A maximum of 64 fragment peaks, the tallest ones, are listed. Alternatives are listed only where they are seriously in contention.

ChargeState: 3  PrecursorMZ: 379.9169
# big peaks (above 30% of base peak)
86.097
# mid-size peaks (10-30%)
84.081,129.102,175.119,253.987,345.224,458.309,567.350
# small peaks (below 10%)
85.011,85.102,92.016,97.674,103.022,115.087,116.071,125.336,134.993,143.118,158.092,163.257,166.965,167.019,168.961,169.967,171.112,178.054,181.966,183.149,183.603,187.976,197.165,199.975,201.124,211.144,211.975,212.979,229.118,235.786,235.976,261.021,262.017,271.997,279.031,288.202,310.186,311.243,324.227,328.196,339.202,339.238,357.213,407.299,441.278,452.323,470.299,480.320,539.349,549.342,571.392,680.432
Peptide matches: {"DLKPIILGIR": "99%"}
Mods: none; Formula: C53H96N14O13; Precursor error: +0.7 ppm; Bond coverage: 7 of 9; Taxon: Leishmania tarentolae; Neutral mass: 1136.729 Da; Order taken from the database: D1-L2, P4-I5
Ions assigned: y1 175.119, y2 288.202, y3 345.224, y4 458.309, y5 571.392, b2 229.118, b3 357.213, b5 567.350, b6 680.432, y1-NH3 158.092, y3-NH3 328.196, y4-NH3 441.278, b3-H2O 339.202, b5-H2O 549.342, a2 201.124, int LG-CO 143.118, int LG 171.112, int PI-CO 183.149, int PI 211.144, int PII 324.227, int LKP 339.238, int LKPI 452.323, imm K-NH3 84.081, imm L/I 86.097

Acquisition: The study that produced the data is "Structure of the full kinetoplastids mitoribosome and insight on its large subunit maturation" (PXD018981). The study's record names Leishmania tarentolae and Trypanosoma cruzi cruzi. Proteolysis: trypsin. Instrument and fragmentation method: Q Exactive, HCD.